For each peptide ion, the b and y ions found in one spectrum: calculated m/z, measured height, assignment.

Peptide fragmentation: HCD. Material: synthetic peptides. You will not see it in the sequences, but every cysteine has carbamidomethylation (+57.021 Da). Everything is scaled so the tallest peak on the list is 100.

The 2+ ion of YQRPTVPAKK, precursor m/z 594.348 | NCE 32
147.113 (42) "y1"
275.208 (24) "y2"
292.129 (5) "b2"
346.245 (3) "y3"
373.203 (4) "b6^2"
421.730 (6) "b7^2"
443.298 (44) "y4"
448.230 (18) "b3"
457.248 (3) "b8^2"
512.817 (2) "y9^2"
521.296 (5) "b9^2"
646.331 (8) "b5"
740.466 (11) "y7"
745.399 (100) "b6"
842.452 (2) "b7"
896.568 (2) "y8"
913.489 (90) "b8"
1024.626 (2) "y9"
1041.584 (58) "b9"

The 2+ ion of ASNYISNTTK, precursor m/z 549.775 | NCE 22
147.113 (3) "y1"
159.076 (15) "b2"
248.160 (4) "y2"
273.119 (20) "b3"
349.208 (3) "y3"
413.719 (2) "y7^2"
436.183 (27) "b4"
463.251 (8) "y4"
470.740 (29) "y8^2"
514.256 (12) "y9^2"
549.267 (13) "b5"
550.283 (100) "y5"
636.299 (1) "b6"
663.367 (56) "y6"
826.430 (19) "y7"
940.473 (12) "y8"
1027.505 (1) "y9"

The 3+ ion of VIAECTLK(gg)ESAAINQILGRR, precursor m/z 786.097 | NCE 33
175.119 (8) "y1"
213.160 (24) "b2"
284.197 (8) "b3"
413.239 (2) "b4"
520.820 (1) "y9^2"
556.338 (2) "y10^2"
599.854 (10) "y11^2"
664.376 (18) "y12^2"
785.445 (34) "y13^2"
841.987 (21) "y14^2"
892.510 (30) "y15^2"
972.526 (41) "y16^2"
1029.540 (1) "b8"
1037.047 (30) "y17^2"
1072.566 (100) "y18^2"
1129.108 (5) "y19^2"

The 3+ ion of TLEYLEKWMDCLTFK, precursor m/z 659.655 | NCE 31
147.113 (12) "y1"
215.139 (77) "b2"
294.181 (19) "y2"
344.182 (20) "b3"
395.229 (14) "y3"
507.245 (4) "b4"
508.313 (5) "y4"
614.796 (20) "y9^2"
668.344 (27) "y5"
679.318 (15) "y10^2"
735.860 (26) "y11^2"
749.372 (1) "b6"
783.371 (27) "y6"
817.391 (51) "y12^2"
877.467 (1) "b7"
881.913 (100) "y13^2"
914.411 (35) "y7"
938.455 (9) "y14^2"
1063.546 (3) "b8"
1100.490 (45) "y8"
1228.585 (14) "y9"
1357.628 (9) "y10"
1470.712 (1) "y11"

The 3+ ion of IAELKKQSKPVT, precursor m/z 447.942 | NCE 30
120.066 (10) "y1"
185.128 (16) "b2"
314.171 (4) "b3"
316.187 (19) "y3"
394.237 (1) "y7^2"
444.282 (2) "y4"
458.285 (5) "y8^2"
513.819 (1) "b9^2"
514.827 (16) "y9^2"
531.314 (3) "y5"
579.348 (34) "y10^2"
611.880 (2) "b11^2"
614.867 (100) "y11^2"
659.372 (5) "y6"
787.467 (8) "y7"
915.562 (3) "y8"